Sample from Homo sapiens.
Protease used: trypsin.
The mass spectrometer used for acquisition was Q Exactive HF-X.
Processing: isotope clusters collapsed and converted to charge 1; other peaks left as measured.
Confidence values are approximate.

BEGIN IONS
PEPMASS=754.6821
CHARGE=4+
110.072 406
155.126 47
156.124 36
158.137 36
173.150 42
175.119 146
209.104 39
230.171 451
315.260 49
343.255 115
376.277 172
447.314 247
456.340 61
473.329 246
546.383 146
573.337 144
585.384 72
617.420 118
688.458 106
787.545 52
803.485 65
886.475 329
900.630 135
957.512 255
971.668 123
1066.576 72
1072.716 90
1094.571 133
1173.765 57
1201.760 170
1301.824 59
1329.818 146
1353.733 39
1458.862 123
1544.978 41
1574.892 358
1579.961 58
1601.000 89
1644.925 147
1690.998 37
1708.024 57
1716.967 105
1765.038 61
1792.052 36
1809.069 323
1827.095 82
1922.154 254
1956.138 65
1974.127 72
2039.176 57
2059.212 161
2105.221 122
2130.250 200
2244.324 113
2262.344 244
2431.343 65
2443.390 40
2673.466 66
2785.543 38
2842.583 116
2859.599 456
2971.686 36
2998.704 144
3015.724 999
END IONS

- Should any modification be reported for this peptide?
  Yes. On the peptide: a TMT 6/10/11-plex tag on the N-terminus, a TMT 6/10/11-plex tag on K13 and a TMT 6/10/11-plex tag on K14.

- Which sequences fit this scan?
  (tmt)-LLEGEDAHLTQYK(tmt)K(tmt)EPVTTR [confident]

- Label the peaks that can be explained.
  175.119 y1
573.337 y5
1579.961 y9
1708.024 y10
1809.069 y11
1922.154 y12
2059.212 y13
2130.250 y14
2431.343 y17
2673.466 y19
343.255 b1
456.340 b2
585.384 b3
886.475 b6
957.512 b7
1094.571 b8
2443.390 b15
1690.998 y10-NH3
1792.052 y11-NH3
315.260 a1
1066.576 a8
3015.724 precursor
110.072 Imm-H
230.171 whole tag